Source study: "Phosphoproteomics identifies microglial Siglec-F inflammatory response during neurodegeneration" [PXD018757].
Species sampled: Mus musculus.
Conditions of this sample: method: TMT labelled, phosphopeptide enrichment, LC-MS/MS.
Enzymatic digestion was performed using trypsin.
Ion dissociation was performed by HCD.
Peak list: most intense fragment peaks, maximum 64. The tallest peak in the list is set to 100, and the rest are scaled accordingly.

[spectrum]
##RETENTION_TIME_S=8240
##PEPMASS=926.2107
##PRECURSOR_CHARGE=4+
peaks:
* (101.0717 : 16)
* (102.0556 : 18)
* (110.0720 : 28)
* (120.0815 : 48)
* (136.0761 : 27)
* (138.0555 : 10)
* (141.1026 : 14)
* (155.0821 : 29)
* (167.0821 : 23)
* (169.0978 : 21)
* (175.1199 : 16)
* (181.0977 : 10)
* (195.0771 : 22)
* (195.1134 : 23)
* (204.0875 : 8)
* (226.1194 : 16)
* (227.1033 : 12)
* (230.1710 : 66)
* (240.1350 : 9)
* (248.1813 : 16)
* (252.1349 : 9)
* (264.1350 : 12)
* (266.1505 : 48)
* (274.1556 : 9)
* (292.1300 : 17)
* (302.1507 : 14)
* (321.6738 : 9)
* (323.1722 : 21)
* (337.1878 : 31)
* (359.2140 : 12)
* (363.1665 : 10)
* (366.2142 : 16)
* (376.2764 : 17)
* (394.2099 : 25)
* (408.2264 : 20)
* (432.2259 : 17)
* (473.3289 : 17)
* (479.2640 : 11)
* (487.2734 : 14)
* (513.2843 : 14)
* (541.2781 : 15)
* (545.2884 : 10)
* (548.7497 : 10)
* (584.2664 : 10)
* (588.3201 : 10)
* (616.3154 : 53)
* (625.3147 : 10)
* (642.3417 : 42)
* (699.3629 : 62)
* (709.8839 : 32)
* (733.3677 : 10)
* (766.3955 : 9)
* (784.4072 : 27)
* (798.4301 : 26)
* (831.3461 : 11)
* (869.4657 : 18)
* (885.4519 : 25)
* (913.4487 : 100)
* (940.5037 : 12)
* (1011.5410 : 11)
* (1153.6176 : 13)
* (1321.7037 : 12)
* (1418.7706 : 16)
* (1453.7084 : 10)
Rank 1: [TMT6plex]-EQEPAEPPAGAFPGFPS[Phospho]PPAPPAAAAAAVGPPLC[Carbamidomethyl]R
ID confidence: high, 99%
Also possible: none close
Mods: a TMT 6/10/11-plex tag on the N-terminus, phosphorylation on S17 and carbamidomethylation on C34
Precursor mass error: +5.0 ppm
Bond coverage: 17 of 34
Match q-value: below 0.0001
Protein: Glutamate receptor ionotropic, NMDA 2D (Grin2d, Q03391)
Residues: 1008-1042
Neutral mass: 3700.814 Da
Residues whose order the peaks leave open: P4-A5, P7-F12, P13-A20, P22-A23, P32-C34
Fragment matches:
- 101.0717: Q immonium
- 102.0556: E immonium
- 120.0815: F immonium
- 141.1026: int. PA-CO
- 155.0821: int. PG
- 169.0978: int. PA
- 175.1199: y1
- 195.1134: int. PP
- 226.1194: int. PAG
- 227.1033: int. EP
- 230.1710: tag ion
- 240.1350: int. PAA
- 252.1349: int. GPP
- 266.1505: int. PPA
- 302.1507: int. FPG
- 321.6738: y5^2
- 323.1722: int. PPAG
- 337.1878: int. APPA
- 359.2140: b1
- 394.2099: int. PPAGA
- 408.2264: int. PPAAA
- 479.2640: int. PPAAAA
- 487.2734: b2
- 541.2781: int. PPAGAF
- 545.2884: y4
- 588.3201: a3
- 616.3154: b3
- 625.3147: y5-NH3
- 642.3417: y5
- 699.3629: y6
- 709.8839: y15^2
- 766.3955: b5-H2O
- 784.4072: b5
- 798.4301: y7
- 869.4657: y8
- 885.4519: a6
- 913.4487: b6
- 940.5037: y9
- 1011.5410: y10
- 1153.6176: y12
- 1321.7037: y14
- 1418.7706: y15
- 1453.7084: b12